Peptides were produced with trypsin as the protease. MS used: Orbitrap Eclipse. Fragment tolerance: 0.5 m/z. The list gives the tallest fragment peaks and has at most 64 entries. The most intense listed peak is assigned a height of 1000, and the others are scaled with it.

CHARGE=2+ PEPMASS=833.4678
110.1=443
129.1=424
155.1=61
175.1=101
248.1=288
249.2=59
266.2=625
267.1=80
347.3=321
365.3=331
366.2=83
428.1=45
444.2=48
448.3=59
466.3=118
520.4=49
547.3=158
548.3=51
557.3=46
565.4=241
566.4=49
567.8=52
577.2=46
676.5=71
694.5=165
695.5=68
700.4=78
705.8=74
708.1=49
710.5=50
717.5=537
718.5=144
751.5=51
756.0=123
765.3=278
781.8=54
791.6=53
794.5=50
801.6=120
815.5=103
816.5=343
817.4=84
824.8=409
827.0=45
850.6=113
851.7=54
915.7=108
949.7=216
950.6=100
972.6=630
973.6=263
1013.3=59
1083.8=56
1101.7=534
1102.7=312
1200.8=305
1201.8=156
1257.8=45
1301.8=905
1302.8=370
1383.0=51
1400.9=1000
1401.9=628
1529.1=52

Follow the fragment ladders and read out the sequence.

For the precursor at m/z 833.4678 in charge state 2+, the neutral mass is 1664.921 Da.

The y series goes from the C-terminus, and its starting value is water plus a proton (19.018):
y1 175.1: +156.1 = R
y? 717.5: +542.4 = an unread stretch
y? 816.5: +99.0 = V
y? 915.7: +99.2 = V
y? 972.6: +56.9 = G
y? 1101.7: +129.1 = E
y? 1200.8: +99.1 = V
y? 1301.8: +101.0 = T
y? 1400.9: +99.1 = V
y? 1529.1: +128.2 = K/Q
MH+ - last y ion: 136.8 = H

b ions: N-terminus first, starting mass one proton (1.007):
b2 266.2: +265.2 = a gap that fits H + K/Q (order open)
b3 365.3: +99.1 = V
b4 466.3: +101.0 = T
b5 565.4: +99.1 = V
b6 694.5: +129.1 = E
b7 751.5: +57.0 = G
b8 850.6: +99.1 = V
b9 949.7: +99.1 = V

Reading, N- to C-terminus: H(K/Q)VTVEGVV[542.4 Da]R (unresolved stretches are given as masses).

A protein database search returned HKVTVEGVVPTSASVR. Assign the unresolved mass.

542.4: PTSASV, 542.270 by calculation
Peptide mass: 1664.921 Da (calculated).

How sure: very strong
Fragment assignments:
175.1: y(1)
248.1: b(2)-H2O
266.2: b(2)
347.3: b(3)-H2O
365.3: b(3)
366.2: b(3) isotope
448.3: b(4)-H2O
466.3: b(4)
547.3: b(5)-H2O
565.4: b(5)
566.4: b(5) isotope
676.5: b(6)-H2O
694.5: b(6)
695.5: b(6) isotope
700.4: y(7)-NH3
717.5: y(7)
718.5: y(7) isotope
751.5: b(7)
756.0: y(15)-H2O 2+
765.3: y(15) 2+
816.5: y(8)
817.4: y(8) isotope
824.8: parent-H2O 2+
850.6: b(8)
851.7: b(8) isotope
915.7: y(9)
949.7: b(9)
950.6: b(9) isotope
972.6: y(10)
973.6: y(10) isotope
1101.7: y(11)
1102.7: y(11) isotope
1200.8: y(12)
1201.8: y(12) isotope
1301.8: y(13)
1302.8: y(13) isotope
1383.0: y(14)-H2O
1400.9: y(14)
1401.9: y(14) isotope
1529.1: y(15)